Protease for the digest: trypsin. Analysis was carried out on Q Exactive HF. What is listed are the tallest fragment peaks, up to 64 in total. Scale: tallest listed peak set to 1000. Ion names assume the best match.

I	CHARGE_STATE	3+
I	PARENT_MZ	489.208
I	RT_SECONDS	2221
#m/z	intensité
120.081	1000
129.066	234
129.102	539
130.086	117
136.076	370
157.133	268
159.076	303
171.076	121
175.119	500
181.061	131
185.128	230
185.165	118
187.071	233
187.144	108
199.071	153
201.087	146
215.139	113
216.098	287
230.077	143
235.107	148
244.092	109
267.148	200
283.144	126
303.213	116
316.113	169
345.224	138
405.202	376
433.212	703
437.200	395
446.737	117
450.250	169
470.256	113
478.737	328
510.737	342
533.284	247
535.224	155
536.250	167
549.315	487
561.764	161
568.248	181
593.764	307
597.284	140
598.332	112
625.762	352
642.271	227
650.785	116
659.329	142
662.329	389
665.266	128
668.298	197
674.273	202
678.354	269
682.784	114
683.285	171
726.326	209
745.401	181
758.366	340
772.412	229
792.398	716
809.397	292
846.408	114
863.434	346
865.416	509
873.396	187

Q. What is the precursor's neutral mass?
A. Subtract 1.00728 from the m/z and multiply the result by 3: 1464.602 Da.

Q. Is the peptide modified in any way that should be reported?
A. Yes (oxidation on M8 and oxidation on M9).

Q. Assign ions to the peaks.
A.
175.119	y1
303.213	y2
450.250	y3
597.284	y4
726.326	y5
873.396	y6
437.200	y6(2+)
510.737	y7(2+)
568.248	y8(2+)
625.762	y9(2+)
682.784	y10(2+)
216.098	b2
533.284	y4-64
662.329	y5-64
809.397	y6-64
405.202	y6-64(2+)
478.737	y7-64(2+)
536.250	y8-64(2+)
593.764	y9-64(2+)
650.785	y10-64(2+)
674.273	y10-17(2+)
199.071	b2-17
120.081	immonium F
683.285	y10(2+) 13C

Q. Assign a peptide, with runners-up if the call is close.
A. {"TNDDFFEM(+15.99)M(+15.99)KR": "confident, 99%"}

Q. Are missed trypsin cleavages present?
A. After K10; 1 in total.

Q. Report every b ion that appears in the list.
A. b2.